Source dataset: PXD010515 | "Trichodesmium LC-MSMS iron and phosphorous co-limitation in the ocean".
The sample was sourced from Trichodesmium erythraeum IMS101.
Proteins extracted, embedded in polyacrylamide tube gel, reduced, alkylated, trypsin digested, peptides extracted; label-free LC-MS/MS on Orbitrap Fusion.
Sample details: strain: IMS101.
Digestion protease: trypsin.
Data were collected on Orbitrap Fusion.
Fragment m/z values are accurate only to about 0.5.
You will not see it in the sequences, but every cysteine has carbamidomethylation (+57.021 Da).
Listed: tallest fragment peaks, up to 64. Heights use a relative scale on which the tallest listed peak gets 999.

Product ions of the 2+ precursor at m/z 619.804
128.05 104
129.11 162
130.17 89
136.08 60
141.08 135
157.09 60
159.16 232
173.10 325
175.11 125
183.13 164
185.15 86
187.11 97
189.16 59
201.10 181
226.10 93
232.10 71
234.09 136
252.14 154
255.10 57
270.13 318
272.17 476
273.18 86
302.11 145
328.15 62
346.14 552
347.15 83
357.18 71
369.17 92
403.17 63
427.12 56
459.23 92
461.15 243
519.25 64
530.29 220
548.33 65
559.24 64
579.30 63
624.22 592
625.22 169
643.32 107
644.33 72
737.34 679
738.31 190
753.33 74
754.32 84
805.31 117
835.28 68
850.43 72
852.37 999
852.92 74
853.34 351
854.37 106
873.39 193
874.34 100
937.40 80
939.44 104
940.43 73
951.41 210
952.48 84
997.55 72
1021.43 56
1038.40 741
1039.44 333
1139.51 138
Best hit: VTSVDLYDNGR
Assignment confidence: 99%
Next best: nothing close
PTMs: none; Share of listed intensity explained: 59%; Cleavages seen: 10 of 10; Taxon: Trichodesmium erythraeum; Order taken from the database: none
Ion assignments: immonium Y (136.08), y1-H2O (157.09), a2 (173.10), y1 (175.11), b2-H2O (183.13), b2 (201.10), y2 (232.10), b3-H2O (270.13), y3-H2O (328.15), y3 (346.14), b4-H2O (369.17), y7^2+ (427.12), y4 (461.15), y5 (624.22), y5 iso1 (625.22), y6 (737.34), y6 iso1 (738.31), y7-NH3 (835.28), y7 (852.37), y8 (951.41), y8 iso1 (952.48), y9-NH3 (1021.43), y9 (1038.40), y9 iso1 (1039.44), y10 (1139.51)